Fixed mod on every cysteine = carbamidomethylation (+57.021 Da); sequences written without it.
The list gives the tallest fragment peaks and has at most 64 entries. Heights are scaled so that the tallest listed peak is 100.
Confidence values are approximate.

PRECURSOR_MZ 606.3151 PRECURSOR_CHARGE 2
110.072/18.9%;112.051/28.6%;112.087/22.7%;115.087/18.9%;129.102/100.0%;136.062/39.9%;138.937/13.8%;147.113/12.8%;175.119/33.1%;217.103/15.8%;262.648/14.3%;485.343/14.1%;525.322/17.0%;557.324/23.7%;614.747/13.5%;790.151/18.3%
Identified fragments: no ion series assigned
Candidate peptides: no reliable match
Measured neutral mass: 1210.616 Da

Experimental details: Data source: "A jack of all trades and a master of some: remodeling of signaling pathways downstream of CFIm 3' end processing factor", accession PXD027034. Species sampled: Homo sapiens. Conditions of this sample: material: cultured cells (cell line). Instrument | Q Exactive HF.